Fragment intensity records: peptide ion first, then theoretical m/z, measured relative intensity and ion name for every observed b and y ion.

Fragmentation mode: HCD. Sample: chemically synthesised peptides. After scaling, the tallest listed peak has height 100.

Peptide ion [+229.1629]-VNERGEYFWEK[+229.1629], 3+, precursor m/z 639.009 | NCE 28
329.239 17 b1
364.716 33 b4++
376.276 100 y1
457.748 50 b6++
505.318 100 y2
539.280 17 b7++
572.324 17 b3
612.814 33 b8++
672.351 33 y8++
691.398 100 y3
705.854 17 b9++
770.375 33 b10++
793.894 33 y10++
838.466 50 y4
1001.529 33 y5
1187.593 17 y7

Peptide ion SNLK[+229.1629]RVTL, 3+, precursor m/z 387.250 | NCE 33
132.102 32 y1
202.082 32 b2
233.150 15 y2
414.766 43 b5++
423.292 77 y5++
464.301 11 b6++
479.834 100 y6++
488.319 29 y4
514.824 13 b7++
536.856 41 y7++
672.424 4 b4

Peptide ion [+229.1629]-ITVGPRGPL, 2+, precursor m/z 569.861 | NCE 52
132.102 2 y1
229.155 88 y2
270.169 5 y5++
286.176 30 y3
343.254 78 b1
427.276 5 b6++
442.277 3 y4
444.302 100 b2
539.330 7 y5
543.370 29 b3
596.352 10 y6
600.392 42 b4
695.420 6 y7
697.445 2 b5
796.468 8 y8
910.567 1 b7

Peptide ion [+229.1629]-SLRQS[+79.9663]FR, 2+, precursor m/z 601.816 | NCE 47
175.119 100 y1
317.202 44 b1
322.187 34 y2
357.727 4 b4++
430.286 33 b2
586.387 22 b3
714.446 6 b4

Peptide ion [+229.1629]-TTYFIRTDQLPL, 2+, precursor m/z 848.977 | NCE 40
132.102 2 y1
229.155 84 y2
331.218 28 b1
432.266 21 b2
506.295 10 b6++
556.819 4 b7++
595.329 35 b3
614.332 100 b8++
678.361 20 b9++
734.904 3 b10++
742.397 52 b4
842.473 3 y7
855.481 18 b5
955.557 3 y8
1011.582 3 b6
1102.625 4 y9
1227.657 11 b8
1265.689 5 y10
1366.737 7 y11
1468.800 3 b10

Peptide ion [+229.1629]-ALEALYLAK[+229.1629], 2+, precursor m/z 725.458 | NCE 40
301.207 94 b1
376.276 91 y1
414.291 52 b2
447.313 54 y2
543.334 98 b3
560.397 40 y3
614.371 100 b4
723.460 39 y4
727.455 77 b5
836.544 15 y5
890.518 43 b6
907.581 13 y6
1003.603 14 b7
1036.624 5 y7
1149.708 5 y8

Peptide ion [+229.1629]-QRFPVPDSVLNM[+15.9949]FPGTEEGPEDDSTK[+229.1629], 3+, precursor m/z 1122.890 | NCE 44
120.081 25 immonium F
257.669 9 b2++
331.203 6 b3++
358.229 30 b1
376.276 58 y1
379.729 9 b4++
429.263 18 b5++
477.323 27 y2
477.790 7 b6++
514.330 33 b2
535.303 100 b7++
564.355 64 y3
578.819 60 b8++
628.353 33 b9++
661.398 11 b3
679.382 34 y4
684.896 24 b10++
741.917 28 b11++
758.451 7 b4
794.409 18 y5
857.519 24 b5
923.452 6 y6
1020.505 14 y7
1069.599 75 b7
1077.526 20 y8
1156.631 22 b8
1206.569 6 y9
1255.700 13 b9
1368.784 4 b10
1482.827 7 b11

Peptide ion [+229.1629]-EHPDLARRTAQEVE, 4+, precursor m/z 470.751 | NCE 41
148.060 42 y1
247.129 3 y2
248.639 12 b2++
354.679 22 b4++
359.213 100 b1
411.221 3 b5++
435.912 3 b9+++
459.591 10 b10+++
496.272 76 b2
502.278 21 b11+++
530.281 7 y9++
545.292 32 b12+++
578.315 3 b13+++
586.823 8 y10++
644.336 5 y11++
688.883 8 b10++
692.863 8 y12++
708.351 27 b4
752.913 4 b11++

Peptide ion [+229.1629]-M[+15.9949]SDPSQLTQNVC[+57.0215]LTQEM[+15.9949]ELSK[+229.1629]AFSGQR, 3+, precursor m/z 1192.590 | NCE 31
175.119 20 y1
377.206 10 b1
579.265 100 b3
594.299 10 y5
611.859 10 y9++
665.337 10 y6
891.408 10 b6
1004.492 20 b7
1105.540 10 b8
1109.626 10 y8
1499.252 40 y24++